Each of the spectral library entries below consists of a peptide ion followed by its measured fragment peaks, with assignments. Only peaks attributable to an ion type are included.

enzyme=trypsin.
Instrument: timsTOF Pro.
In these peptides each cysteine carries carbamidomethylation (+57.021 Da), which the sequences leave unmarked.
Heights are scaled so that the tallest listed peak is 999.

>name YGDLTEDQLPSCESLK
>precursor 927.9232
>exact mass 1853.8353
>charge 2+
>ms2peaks
productMz:336.11 | I:91 | ion:b3; productMz:476.27 | I:31 | ion:y4; productMz:532.24 | I:26 | ion:b5-H2O; productMz:550.25 | I:85 | ion:b5; productMz:636.30 | I:52 | ion:y5
productMz:679.29 | I:168 | ion:b6; productMz:723.32 | I:28 | ion:y6; productMz:776.31 | I:36 | ion:b7-H2O; productMz:794.32 | I:111 | ion:b7; productMz:820.38 | I:870 | ion:y7
productMz:904.36 | I:63 | ion:b8-H2O; productMz:922.38 | I:143 | ion:b8; productMz:933.47 | I:221 | ion:y8; productMz:1007.47 | I:76 | ion:a9; productMz:1017.45 | I:64 | ion:b9-H2O
productMz:1035.46 | I:158 | ion:b9; productMz:1061.52 | I:37 | ion:y9; productMz:1176.56 | I:52 | ion:y10; productMz:1406.65 | I:85 | ion:y12; productMz:1519.74 | I:34 | ion:y13
productMz:1854.84 | I:999 | ion:precursor
//
Probability correct: 0.99

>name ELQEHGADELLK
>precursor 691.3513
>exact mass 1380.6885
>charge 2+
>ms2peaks
productMz:561.78 | I:16 | ion:y10-NH3++; productMz:617.35 | I:14 | ion:y5; productMz:626.83 | I:22 | ion:y11++; productMz:637.29 | I:19 | ion:b5; productMz:745.41 | I:64 | ion:y7
productMz:862.36 | I:11 | ion:b8-H2O; productMz:880.38 | I:31 | ion:b8; productMz:882.47 | I:39 | ion:y8; productMz:1009.42 | I:28 | ion:b9; productMz:1011.51 | I:15 | ion:y9
productMz:1122.51 | I:52 | ion:b10; productMz:1139.57 | I:46 | ion:y10; productMz:1235.59 | I:27 | ion:b11; productMz:1381.70 | I:999 | ion:precursor
//
Probability correct: 0.99